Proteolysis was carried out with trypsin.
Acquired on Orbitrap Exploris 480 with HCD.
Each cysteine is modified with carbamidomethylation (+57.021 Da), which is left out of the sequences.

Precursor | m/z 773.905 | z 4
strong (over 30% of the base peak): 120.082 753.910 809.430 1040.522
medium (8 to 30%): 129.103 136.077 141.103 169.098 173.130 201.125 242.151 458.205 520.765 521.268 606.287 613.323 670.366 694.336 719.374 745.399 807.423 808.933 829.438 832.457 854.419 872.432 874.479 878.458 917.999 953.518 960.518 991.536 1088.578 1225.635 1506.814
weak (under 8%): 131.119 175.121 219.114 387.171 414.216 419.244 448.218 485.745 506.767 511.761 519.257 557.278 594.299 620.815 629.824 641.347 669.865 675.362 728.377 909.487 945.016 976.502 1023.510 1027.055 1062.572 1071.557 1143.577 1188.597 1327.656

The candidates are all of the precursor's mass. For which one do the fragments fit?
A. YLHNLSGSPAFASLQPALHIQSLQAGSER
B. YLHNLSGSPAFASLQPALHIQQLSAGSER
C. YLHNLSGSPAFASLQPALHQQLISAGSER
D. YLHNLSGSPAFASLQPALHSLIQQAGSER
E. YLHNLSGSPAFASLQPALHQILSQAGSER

Best fit: C

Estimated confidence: secure, 99%
Interpreted peaks: 175.121 (y1) | 448.218 (y4) | 519.257 (y5) | 606.287 (y6) | 719.374 (y7) | 832.457 (y8) | 960.518 (y9) | 1088.578 (y10) | 1225.635 (y11) | 613.323 (y11^2) | 669.865 (y12^2) | 1506.814 (y14) | 753.910 (y14^2) | 874.479 (y16^2) | 917.999 (y17^2) | 953.518 (y18^2) | 1027.055 (y19^2) | 1062.572 (y20^2) | 414.216 (b3) | 641.347 (b5) | 728.377 (b6) | 872.432 (b8) | 1040.522 (b10) | 520.765 (b10^2) | 594.299 (b11^2) | 629.824 (b12^2) | 1071.557 (y10-17) | 745.399 (y14-17^2) | 808.933 (y15-18^2) | 809.430 (y15-17^2) | 909.487 (y17-17^2) | 854.419 (b8-18) | 511.761 (b10-18^2) | 620.815 (b12-18^2) | 1327.656 (b13-18) | 141.103 (int PA-28) | 169.098 (int PA) | 173.130 (int LS-28) | 201.125 (int LS) | 219.114 (int AF) | 242.151 (int LQ) | 419.244 (int PALH) | 675.362 (int PALHQQ) | 120.082 (F immonium) | 136.077 (Y immonium) | 521.268 (b10^2 isotope) | 670.366 (y12^2 isotope)